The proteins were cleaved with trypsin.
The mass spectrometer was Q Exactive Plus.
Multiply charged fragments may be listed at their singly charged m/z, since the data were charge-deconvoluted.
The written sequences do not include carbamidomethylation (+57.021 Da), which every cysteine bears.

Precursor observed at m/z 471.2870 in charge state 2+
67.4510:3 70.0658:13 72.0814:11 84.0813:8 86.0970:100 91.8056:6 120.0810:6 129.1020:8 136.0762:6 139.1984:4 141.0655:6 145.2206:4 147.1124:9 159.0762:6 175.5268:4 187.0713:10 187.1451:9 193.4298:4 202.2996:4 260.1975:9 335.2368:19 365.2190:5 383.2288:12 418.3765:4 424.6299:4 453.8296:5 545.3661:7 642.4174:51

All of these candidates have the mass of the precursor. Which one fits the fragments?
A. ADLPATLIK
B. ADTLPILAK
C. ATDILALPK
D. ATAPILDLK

ADLPATLIK, choice A. Looking at matched b and y ions, we get 5 for A, 2 for B, 1 for C and 2 for D.

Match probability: 0.99
Ions assigned: 86.0970: imm(L/I) | 642.4174: y6 | 70.0658: imm(P) | 383.2288: int(LPAT) | 187.0713: b2 | 260.1975: y2 | 147.1124: y1 | 84.0813: imm(K-17) | 129.1020: y1-18 | 545.3661: y5 | 159.0762: a2